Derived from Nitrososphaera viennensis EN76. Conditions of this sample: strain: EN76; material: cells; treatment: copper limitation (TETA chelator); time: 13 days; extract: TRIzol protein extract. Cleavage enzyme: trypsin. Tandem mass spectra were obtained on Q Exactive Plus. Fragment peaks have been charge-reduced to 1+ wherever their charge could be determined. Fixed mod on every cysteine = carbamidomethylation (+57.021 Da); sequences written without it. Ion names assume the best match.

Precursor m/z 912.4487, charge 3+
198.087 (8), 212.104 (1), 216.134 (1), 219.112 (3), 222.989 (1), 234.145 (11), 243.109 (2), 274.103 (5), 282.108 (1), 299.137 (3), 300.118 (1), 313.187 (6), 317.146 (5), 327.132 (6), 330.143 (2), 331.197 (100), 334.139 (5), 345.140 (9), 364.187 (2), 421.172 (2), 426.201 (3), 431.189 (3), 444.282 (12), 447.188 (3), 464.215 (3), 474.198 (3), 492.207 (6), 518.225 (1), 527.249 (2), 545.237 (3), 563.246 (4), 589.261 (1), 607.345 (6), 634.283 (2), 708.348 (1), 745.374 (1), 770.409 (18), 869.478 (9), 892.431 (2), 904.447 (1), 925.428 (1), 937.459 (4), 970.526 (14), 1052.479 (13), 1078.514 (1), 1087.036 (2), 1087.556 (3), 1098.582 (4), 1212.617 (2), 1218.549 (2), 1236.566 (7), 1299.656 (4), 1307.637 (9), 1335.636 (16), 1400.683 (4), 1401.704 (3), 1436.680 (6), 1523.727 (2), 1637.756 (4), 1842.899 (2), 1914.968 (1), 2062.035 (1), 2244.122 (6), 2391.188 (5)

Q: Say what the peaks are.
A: y2 +SK at 234.145 | y3 +P at 331.197 | y4 +I at 444.282 | y5 +Y at 607.345 | y6 +Y at 770.409 | y7 +V at 869.478 | y8 +T at 970.526 | y9 +Q at 1098.582 | y10 +N at 1212.617 | y11 +S at 1299.656 | y20 at 2244.122 | y21 +F at 2391.188 | b4 at 345.140 | b5 +F at 492.207 | b6 +A at 563.246 | b7 +A at 634.283 | b9 +FR at 937.459 | b10 +D at 1052.479 | b12 +PS at 1236.566 | b13 +V at 1335.636 | b14 +T at 1436.680 | b15 +S at 1523.727 | b16 +N at 1637.756 | y2-H2O at 216.134 | y3-H2O at 313.187 | b3-H2O at 198.087 | b4-H2O at 327.132 | b5-H2O at 474.198 | b6-H2O at 545.237 | b10-NH3²⁺ at 518.225 | b12-H2O at 1218.549 | b18-NH3²⁺ at 925.428 | a4 at 317.146 | a5 at 464.215 | a13 at 1307.637 | int(FA) at 219.112 | int(NQ) at 243.109 | int(SGE) at 274.103 | int(DPS-H2O) at 282.108 | int(DPS) at 300.118 | int(SNQ) at 330.143 | int(GEF) at 334.139 | int(TVY) at 364.187 | int(SGEF) at 421.172 | int(VYY) at 426.201 | int(TSNQ) at 431.189 | int(TVYY) at 527.249

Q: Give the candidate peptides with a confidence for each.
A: ASGEFAAFRDPSVTSNQTVYYIPSK (confidence 99%)